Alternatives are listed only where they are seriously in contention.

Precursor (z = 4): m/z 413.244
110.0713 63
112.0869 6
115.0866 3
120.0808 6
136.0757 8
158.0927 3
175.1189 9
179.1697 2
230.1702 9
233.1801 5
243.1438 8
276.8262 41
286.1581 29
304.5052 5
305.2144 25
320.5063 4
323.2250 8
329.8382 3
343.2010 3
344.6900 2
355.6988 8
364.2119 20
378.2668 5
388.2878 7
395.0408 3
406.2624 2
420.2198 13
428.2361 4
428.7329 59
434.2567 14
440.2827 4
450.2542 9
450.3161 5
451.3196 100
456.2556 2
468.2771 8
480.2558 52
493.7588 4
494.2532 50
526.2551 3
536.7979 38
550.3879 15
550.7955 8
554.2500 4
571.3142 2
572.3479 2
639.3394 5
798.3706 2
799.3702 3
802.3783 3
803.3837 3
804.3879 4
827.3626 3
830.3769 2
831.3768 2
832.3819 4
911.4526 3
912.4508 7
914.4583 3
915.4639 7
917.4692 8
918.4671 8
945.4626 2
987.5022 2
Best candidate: [+304.2071]-EHREMLVK[+304.2071] (prob. 99%)
Molecular formula: C60[13C]14H126N16[15N]4O19S
Backbone bonds with an ion: 7 of 7
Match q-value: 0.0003
Source protein: Ribosome-recycling factor, mitochondrial (MRRF, Q96E11)
Location: 188-195
Protein's organism: Homo sapiens
Observed mass: 1648.947 Da
Peaks accounted for:
110.0713 63 immonium H
112.0869 6 immonium R-NH3
115.0866 3 unknown
120.0808 6 unknown
136.0757 8 unknown
158.0927 3 unknown
175.1189 9 unknown
179.1697 2 unknown
230.1702 9 unknown
233.1801 5 unknown
243.1438 8 b3³⁺
276.8262 41 unknown
286.1581 29 b2²⁺
304.5052 5 unknown
305.2144 25 tag ion
320.5063 4 unknown
323.2250 8 unknown
329.8382 3 b5³⁺
343.2010 3 unknown
344.6900 2 unknown
355.6988 8 b3-NH3²⁺
364.2119 20 b3²⁺
378.2668 5 unknown
388.2878 7 unknown
395.0408 3 unknown
406.2624 2 a1
420.2198 13 b4-NH3²⁺
428.2361 4 unknown
428.7329 59 b4²⁺
434.2567 14 b1
440.2827 4 unknown
450.2542 9 unknown
450.3161 5 unknown
451.3196 100 y1
456.2556 2 unknown
468.2771 8 unknown
480.2558 52 unknown
493.7588 4 unknown
494.2532 50 b5²⁺
526.2551 3 unknown
536.7979 38 unknown
550.3879 15 y2
550.7955 8 b6²⁺
554.2500 4 internal HREM
571.3142 2 b2
572.3479 2 unknown
639.3394 5 unknown
798.3706 2 unknown
799.3702 3 unknown
802.3783 3 unknown
803.3837 3 unknown
804.3879 4 unknown
827.3626 3 unknown
830.3769 2 unknown
831.3768 2 unknown
832.3819 4 unknown
911.4526 3 unknown
912.4508 7 unknown
914.4583 3 unknown
915.4639 7 unknown
917.4692 8 unknown
918.4671 8 unknown
945.4626 2 unknown
987.5022 2 b5

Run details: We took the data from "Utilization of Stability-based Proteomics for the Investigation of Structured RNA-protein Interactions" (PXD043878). In terms of species, the sample is from Homo sapiens. Sample details: strain: LNCaP; material: nuclear lysate. Digest: trypsin. Data were collected with HCD fragmentation on Orbitrap Exploris 480.